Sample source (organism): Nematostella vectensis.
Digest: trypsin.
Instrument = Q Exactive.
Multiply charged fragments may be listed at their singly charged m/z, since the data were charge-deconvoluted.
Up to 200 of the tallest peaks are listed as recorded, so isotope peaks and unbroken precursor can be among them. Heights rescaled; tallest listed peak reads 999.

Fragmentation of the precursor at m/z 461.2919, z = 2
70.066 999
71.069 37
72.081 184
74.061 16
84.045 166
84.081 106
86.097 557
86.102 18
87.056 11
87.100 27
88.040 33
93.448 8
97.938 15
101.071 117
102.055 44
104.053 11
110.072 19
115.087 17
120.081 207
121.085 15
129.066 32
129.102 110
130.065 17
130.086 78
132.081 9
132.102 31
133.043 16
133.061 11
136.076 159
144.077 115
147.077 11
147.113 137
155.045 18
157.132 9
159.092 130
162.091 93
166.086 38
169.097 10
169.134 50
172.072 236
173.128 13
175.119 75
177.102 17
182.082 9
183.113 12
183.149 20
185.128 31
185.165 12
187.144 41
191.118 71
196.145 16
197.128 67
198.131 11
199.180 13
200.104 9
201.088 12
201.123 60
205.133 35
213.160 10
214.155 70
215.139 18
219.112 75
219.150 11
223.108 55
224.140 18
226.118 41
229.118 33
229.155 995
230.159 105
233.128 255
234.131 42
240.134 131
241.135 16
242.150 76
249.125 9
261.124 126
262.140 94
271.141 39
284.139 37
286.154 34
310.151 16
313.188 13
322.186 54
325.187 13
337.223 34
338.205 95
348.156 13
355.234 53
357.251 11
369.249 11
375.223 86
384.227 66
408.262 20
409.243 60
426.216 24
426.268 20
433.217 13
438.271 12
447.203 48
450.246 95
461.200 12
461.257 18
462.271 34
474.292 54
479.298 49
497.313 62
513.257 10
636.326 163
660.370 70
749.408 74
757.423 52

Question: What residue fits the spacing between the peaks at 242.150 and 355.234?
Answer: That is a gap of 113.084, so it matches leucine or isoleucine (L/I) (residue mass 113.084).

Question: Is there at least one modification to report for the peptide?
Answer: Modifications to report: none.

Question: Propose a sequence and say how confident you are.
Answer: QIIAAPVPL (very strong)

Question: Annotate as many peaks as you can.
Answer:
  70.066 immonium P
  71.069 immonium P isotope
  72.081 immonium V
  84.045 immonium Q-NH3
  86.097 immonium L/I
  87.100 immonium L/I isotope
  101.071 a1
  132.102 y1
  157.132 int(IA-CO)
  169.097 int(AP)
  169.134 int(PV-CO)
  185.128 int(IA)
  197.128 int(PV)
  198.131 int(PV) isotope
  214.155 a2
  224.140 b2-H2O
  229.155 y2
  230.159 y2 isotope
  240.134 int(AAP)
  241.135 int(AAP) isotope
  242.150 b2
  337.223 b3-H2O
  338.205 b3-NH3
  355.234 b3
  369.249 int(IIAA)
  408.262 b4-H2O
  409.243 b4-NH3
  426.268 b4
  479.298 b5-H2O
  497.313 b5

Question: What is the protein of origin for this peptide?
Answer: RRM domain-containing protein (NEMVEDRAFT_v1g216000, A7SQW0), residues 438 to 446.